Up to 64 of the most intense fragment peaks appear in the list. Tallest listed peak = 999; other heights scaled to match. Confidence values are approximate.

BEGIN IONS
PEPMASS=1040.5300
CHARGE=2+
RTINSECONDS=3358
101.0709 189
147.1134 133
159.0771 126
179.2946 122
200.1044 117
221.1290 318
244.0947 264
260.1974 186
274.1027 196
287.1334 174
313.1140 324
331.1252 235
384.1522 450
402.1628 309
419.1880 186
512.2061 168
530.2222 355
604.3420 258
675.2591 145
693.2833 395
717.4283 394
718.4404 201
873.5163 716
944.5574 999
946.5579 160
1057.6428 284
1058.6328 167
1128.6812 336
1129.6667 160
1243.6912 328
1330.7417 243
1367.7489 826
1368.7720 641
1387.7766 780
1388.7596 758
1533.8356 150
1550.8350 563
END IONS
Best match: DGASAQYGSDAIAGVINMVLK (99%)
Elemental formula: C89H146N24O31S
Calculated mass: 2079.0307 Da
Mass error: +7.1 ppm
From protein: Outer membrane insertion C-terminal signal (Celly_1643, F0RAC3)
Protein's organism: Cellulophaga lytica
Peak annotations:
imm. Q: 101.0709
y1: 147.1134
internal AS: 159.0771
internal AQ: 200.1044
b3: 244.0947
y2: 260.1974
internal SDA: 274.1027
internal SAQ: 287.1334
b4-H2O: 313.1140
b4: 331.1252
b5-H2O: 384.1522
b5: 402.1628
b6-H2O: 512.2061
b6: 530.2222
y5: 604.3420
b7: 693.2833
y6: 717.4283
y8: 873.5163
y9: 944.5574
y10: 1057.6428
y11: 1128.6812
y12: 1243.6912
y13: 1330.7417
y14: 1387.7766
y15: 1550.8350

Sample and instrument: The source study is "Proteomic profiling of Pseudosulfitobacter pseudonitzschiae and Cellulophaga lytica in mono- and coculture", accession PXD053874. Species listed for the study: Cellulophaga lytica and Pseudosulfitobacter pseudonitzschiae. Recorded for this sample: material: cells from agar colonies; medium: RMAR agar (1.2% agar). Proteins were proteolysed with trypsin. Spectra from Orbitrap Exploris 480, fragmentation method HCD.